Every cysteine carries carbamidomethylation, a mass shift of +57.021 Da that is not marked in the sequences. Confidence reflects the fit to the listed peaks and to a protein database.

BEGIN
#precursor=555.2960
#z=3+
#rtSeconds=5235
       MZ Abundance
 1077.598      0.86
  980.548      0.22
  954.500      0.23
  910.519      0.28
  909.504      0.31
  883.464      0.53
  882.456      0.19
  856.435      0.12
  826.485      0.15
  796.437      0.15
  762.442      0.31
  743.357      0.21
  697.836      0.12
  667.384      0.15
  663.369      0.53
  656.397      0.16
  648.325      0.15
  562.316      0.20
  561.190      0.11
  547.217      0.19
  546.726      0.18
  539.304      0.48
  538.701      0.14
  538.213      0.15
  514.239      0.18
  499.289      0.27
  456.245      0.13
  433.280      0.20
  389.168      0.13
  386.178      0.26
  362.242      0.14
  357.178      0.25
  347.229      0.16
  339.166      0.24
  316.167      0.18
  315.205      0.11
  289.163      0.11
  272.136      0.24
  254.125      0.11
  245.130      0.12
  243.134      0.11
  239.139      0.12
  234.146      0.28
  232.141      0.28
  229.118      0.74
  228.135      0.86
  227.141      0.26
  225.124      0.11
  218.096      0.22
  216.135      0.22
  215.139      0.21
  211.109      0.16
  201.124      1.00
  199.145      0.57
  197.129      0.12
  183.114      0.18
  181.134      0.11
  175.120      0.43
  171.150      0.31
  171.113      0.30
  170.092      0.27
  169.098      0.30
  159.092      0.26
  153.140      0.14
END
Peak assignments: 362.242 y3 +SKK; 433.280 y4 +A; 562.316 y5 +E; 663.369 y6 +T; 762.442 y7 +V; 909.504 y8 +F; 980.548 y9 +A; 1077.598 y10 +P; 539.304 y10++; 229.118 b2 +VE; 456.245 b4 +IN; 211.109 b2-H2O; 201.124 a2; 316.167 int PAF; 339.166 int EIN-H2O; 357.178 int EIN; 389.168 int TEAS
Candidate: VEINMPAFVTEASKK
Est. probability: 0.98
Modifications: none
Elemental formula: C74H122N18O23S
Monoisotopic mass: 1662.8651 Da
Share of listed intensity explained: 37%
Cleavages seen: 10 of 14
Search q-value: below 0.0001
Observed mass: 1662.866 Da
Residues whose order the peaks leave open: V1-E2, I3-N4, S13-K15

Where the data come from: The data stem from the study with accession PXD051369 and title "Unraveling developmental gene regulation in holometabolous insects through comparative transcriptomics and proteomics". Species sampled: Bombyx mori. Sample conditions: material: whole animal; time: pupa, day 3 post-pupation; stage: pupa. The proteins were cleaved with trypsin. The spectra come from Orbitrap Exploris 480, and fragmentation was by HCD.